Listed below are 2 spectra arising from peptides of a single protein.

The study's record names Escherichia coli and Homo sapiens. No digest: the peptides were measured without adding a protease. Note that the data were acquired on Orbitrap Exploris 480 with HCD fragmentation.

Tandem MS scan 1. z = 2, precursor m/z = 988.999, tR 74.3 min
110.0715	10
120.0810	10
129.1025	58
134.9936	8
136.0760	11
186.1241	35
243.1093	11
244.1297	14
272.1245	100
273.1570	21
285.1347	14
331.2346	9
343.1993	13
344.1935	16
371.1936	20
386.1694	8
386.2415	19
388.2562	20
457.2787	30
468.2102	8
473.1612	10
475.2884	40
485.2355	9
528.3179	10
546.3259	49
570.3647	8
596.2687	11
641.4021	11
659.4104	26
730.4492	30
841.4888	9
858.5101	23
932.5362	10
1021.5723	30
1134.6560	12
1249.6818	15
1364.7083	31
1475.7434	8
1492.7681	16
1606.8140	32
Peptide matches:
- GDVVNQDDLYQALASGKIA (near certain)
Peak labels: y3 +KIA (331.2346); y4 +G (388.2562); y5 +S (475.2884); y6 +A (546.3259); y7 +L (659.4104); y8 +A (730.4492); y9 +Q (858.5101); y10 +Y (1021.5723); y11 +L (1134.6560); y12 +D (1249.6818); y13 +D (1364.7083); y14 +Q (1492.7681); y15 +N (1606.8140); b3 +GDV (272.1245); b4 +V (371.1936); b5 +N (485.2355); y5-H2O (457.2787); y6-H2O (528.3179); y7-H2O (641.4021); y14-NH3 (1475.7434); b5-NH3 (468.2102); b6-NH3 (596.2687); a3 (244.1297); a4 (343.1993); int. GK (186.1241); int. NQ (243.1093); int. SGK (273.1570); int. ASGK (344.1935); int. SGKI (386.2415); int. NQDD (473.1612); immonium Y (136.0760)

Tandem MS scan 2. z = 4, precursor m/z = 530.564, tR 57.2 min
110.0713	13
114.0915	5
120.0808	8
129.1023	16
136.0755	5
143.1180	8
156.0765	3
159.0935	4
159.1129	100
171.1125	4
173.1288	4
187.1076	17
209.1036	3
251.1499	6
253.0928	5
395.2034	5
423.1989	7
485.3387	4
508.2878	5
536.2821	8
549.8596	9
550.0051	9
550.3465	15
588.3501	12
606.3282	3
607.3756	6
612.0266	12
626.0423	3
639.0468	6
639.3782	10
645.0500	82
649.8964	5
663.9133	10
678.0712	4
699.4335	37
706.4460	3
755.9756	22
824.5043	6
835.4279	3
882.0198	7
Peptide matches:
- SVGIDHLALDEIKKRGIRV (near certain)
Peak labels: y8++ (485.3387); y9++ +E (549.8596); y10++ +D (607.3756); y11++ +L (663.9133); y12++ +A (699.4335); y13++ +L (755.9756); y14++ +H (824.5043); y14+++ (550.0051); y15++ +D (882.0198); y15+++ (588.3501); y16+++ +I (626.0423); y17+++ +G (645.0500); y18+++ +V (678.0712); b2 +SV (187.1076); a2 (159.1129); int. GI-CO (143.1180); int. GI (171.1125); int. HL (251.1499); int. DH (253.0928); int. GIDH (423.1989); immonium H (110.0713)

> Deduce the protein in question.
Glyoxylate reductase/hydroxypyruvate reductase (GRHPR, Q9UBQ7, Homo sapiens).

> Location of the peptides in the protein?
SVGIDHLALDEIKKRGIRV (82-100), GDVVNQDDLYQALASGKIA (246-264).

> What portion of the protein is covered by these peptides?
The peptides include 38 of the 328 residues of the protein (12%).